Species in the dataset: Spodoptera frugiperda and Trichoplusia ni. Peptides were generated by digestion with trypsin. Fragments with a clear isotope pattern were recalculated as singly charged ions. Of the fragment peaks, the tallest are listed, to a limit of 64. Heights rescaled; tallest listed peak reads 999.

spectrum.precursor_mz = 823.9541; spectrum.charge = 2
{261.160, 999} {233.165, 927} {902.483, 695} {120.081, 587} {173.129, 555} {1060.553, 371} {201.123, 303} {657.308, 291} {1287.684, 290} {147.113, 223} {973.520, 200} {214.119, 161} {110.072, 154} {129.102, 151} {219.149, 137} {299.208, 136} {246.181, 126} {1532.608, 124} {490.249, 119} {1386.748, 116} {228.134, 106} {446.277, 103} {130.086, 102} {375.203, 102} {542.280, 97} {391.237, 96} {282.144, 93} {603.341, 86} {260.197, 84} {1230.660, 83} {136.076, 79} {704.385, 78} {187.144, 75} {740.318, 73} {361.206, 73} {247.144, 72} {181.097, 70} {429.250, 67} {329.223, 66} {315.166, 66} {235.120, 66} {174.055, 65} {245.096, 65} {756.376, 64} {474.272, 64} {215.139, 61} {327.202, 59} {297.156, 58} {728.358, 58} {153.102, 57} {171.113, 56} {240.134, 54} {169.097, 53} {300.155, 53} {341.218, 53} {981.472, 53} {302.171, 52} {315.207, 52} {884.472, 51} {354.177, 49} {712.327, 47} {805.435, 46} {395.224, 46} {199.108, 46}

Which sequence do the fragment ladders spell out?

The uncharged mass of the precursor at m/z 823.9541 (2+) is 1645.894 Da.

We read the y series from the C-terminus, starting from water plus a proton (19.018):
y1 147.113: +128.095 = K
y2 246.181: +99.068 = V
y3 361.206: +115.025 = D
y4 490.249: +129.043 = E
y5 603.341: +113.092 = L/I
y6 704.385: +101.044 = T
y7 805.435: +101.050 = T
y8 902.483: +97.048 = P
y9 973.520: +71.037 = A
y10 1060.553: +87.033 = S
y12 1230.660: +170.107 = a gap that could be A + V, or G + L/I
y13 1287.684: +57.024 = G
y14 1386.748: +99.064 = V
Delta (MH+ - last y): 260.15 = a gap that could be F + L/I

b ladder, read from the N-terminal end, beginning with a proton (1.007):
b2 261.160: +260.153 = a gap that could be F + L/I
b(n) 474.272: +213.112 = a gap that could be G + R, or N + V

Given the precursor mass, the b ion at 474.272 and the y ion at 1230.660 break bonds that are 57.02 apart: G
Given the precursor mass, the b ion at 474.272 and the y ion at 1060.553 break bonds that are 113.08 apart: L/I

Combined: (260.153 Da)VGGLSAPTTLEDVK. These steps give only the mass of each gap. Read L as L or I.

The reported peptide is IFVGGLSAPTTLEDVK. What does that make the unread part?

The gap of 260.153 is IF, calculated 260.152.
Total: 1645.893 Da calculated, 1645.894 Da from the precursor.

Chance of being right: 99%
Fragment annotation:
120.081 imm F
129.102 y1-H2O+
130.086 y1-NH3+
147.113 y1+
169.097 int. AP
171.113 int. GL
173.129 int. LS-CO
181.097 int. PT-H2O
187.144 int. TL-CO
199.108 int. PT
201.123 int. LS
214.119 int. VGG
215.139 int. TL
219.149 int. FV-CO
228.134 int. GGL
233.165 a2+
246.181 y2+
247.144 int. FV
261.160 b2+
282.144 int. PTT-H2O
300.155 int. PTT
315.166 int. GGLS
327.202 int. VGGL
361.206 y3+
446.277 a5+
474.272 b5+
490.249 y4+
542.280 int. PTTLE
603.341 y5+
657.308 int. PTTLED
704.385 y6+
805.435 y7+
884.472 y8-H2O+
902.483 y8+
973.520 y9+
1060.553 y10+
1230.660 y12+
1287.684 y13+
1386.748 y14+